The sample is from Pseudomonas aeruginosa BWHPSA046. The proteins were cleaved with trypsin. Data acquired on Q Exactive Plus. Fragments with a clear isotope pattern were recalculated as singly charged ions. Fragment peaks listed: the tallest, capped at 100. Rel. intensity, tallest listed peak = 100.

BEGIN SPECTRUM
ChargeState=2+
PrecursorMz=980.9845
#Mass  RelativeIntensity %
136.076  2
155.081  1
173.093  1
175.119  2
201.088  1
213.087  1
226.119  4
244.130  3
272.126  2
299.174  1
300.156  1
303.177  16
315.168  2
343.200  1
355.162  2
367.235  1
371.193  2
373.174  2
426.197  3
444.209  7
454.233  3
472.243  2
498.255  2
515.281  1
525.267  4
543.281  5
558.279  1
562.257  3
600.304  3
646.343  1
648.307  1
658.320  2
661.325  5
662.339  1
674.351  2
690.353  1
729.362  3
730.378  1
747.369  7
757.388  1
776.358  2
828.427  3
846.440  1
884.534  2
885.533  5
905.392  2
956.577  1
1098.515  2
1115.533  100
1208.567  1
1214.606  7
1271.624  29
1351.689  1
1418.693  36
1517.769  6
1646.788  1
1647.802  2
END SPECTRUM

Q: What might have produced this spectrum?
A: ATAAEVFGVPLEDVSGDQR
Estimated confidence: confident

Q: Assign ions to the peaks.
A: 155.081 [b2-H2O]; 173.093 [b2]; 175.119 [y1]; 201.088 [internal AE]; 226.119 [b3-H2O]; 244.130 [b3]; 272.126 [internal AAE]; 300.156 [internal AEV]; 303.177 [y2]; 315.168 [b4]; 367.235 [internal GVPL]; 371.193 [internal AAEV]; 373.174 [internal TAAE]; 426.197 [b5-H2O]; 444.209 [b5]; 515.281 [a6]; 525.267 [b6-H2O]; 543.281 [b6]; 558.279 [y10^2]; 562.257 [y5]; 661.325 [y6]; 690.353 [b7]; 729.362 [b8-H2O]; 747.369 [b8]; 776.358 [y7]; 828.427 [b9-H2O]; 846.440 [b9]; 905.392 [y8]; 1098.515 [y10-NH3]; 1115.533 [y10]; 1214.606 [y11]; 1271.624 [y12]; 1418.693 [y13]; 1517.769 [y14]; 1646.788 [y15]; 1647.802 [y15 13C]